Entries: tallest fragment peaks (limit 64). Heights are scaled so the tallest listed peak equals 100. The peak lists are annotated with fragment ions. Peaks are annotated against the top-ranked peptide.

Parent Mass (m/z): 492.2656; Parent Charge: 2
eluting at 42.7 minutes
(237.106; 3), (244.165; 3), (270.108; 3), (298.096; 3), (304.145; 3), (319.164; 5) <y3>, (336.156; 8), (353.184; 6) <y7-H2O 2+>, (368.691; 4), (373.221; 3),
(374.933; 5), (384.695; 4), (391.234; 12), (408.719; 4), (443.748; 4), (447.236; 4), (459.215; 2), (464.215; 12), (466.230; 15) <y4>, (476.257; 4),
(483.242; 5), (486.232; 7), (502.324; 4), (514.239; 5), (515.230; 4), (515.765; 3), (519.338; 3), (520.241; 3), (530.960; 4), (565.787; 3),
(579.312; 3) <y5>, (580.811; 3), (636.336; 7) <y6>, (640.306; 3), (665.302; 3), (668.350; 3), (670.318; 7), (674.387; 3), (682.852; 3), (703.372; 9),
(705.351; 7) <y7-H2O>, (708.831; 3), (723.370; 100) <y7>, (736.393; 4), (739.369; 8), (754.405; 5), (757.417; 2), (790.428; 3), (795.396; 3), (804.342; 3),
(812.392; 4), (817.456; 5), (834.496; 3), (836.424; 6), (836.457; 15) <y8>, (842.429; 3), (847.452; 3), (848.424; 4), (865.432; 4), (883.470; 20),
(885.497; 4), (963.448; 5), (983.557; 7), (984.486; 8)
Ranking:
1) FLSGIFDGK, 0.99
Mods: none | Chemical formula: C47H70N10O13 | Precursor mass error: +4.3 ppm | Share of listed intensity explained: 38% | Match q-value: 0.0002 | Observed mass: 982.517 Da | Order not shown by the fragments: D7-K9

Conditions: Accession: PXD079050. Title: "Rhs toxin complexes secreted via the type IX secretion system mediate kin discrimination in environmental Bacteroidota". The sample under study is from Chryseobacterium nematophagum. Recorded for this sample: material: culture supernatant (secreted proteins); time: overnight culture; extract: TCA precipitation. Protein digestion was performed with trypsin. MS used: timsTOF HT.